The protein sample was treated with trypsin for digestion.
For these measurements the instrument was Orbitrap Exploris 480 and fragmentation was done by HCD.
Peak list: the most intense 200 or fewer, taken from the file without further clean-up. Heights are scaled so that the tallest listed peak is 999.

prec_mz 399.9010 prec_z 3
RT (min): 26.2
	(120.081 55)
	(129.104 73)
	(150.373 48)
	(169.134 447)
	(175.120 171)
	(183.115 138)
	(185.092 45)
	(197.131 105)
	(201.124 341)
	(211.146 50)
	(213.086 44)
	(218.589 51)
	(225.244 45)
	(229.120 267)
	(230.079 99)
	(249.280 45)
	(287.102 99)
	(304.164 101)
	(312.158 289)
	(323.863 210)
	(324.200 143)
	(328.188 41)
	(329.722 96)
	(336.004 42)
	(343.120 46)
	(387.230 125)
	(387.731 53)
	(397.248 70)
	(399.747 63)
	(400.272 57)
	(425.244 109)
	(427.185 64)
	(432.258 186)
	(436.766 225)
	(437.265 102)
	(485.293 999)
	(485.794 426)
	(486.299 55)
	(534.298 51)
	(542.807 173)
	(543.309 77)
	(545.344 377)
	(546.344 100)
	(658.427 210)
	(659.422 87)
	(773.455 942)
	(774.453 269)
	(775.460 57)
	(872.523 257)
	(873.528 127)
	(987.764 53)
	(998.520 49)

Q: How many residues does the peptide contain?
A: 10 residues long.

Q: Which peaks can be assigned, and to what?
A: y1 +R (175.120) | y2 +E (304.164) | y3 +K (432.258) | y4 +L (545.344) | y5 +I (658.427) | y5++ (329.722) | y6 +D (773.455) | y6++ (387.230) | y7 +V (872.523) | y7++ (436.766) | y8++ +P (485.293) | y8+++ (323.863) | y9++ +D (542.807) | b2 +ID (229.120) | b4 +PV (425.244) | y9-NH3++ (534.298) | a2 (201.124) | a4 (397.248) | internal PV-CO (169.134) | internal DP-CO (185.092) | internal PV (197.131) | internal DP (213.086) | internal DPV (312.158) | internal VDI (328.188) | internal DPVD (427.185) | y8+++ isotope (324.200) | y6++ isotope (387.731) | y7++ isotope (437.265) | y8++ isotope (485.794) | y8++ 2nd isotope (486.299) | y9++ isotope (543.309) | y4 isotope (546.344) | y6 isotope (774.453) | y6 2nd isotope (775.460) | y7 isotope (873.528)

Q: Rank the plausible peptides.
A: IDPVDILKER (prob. 0.99)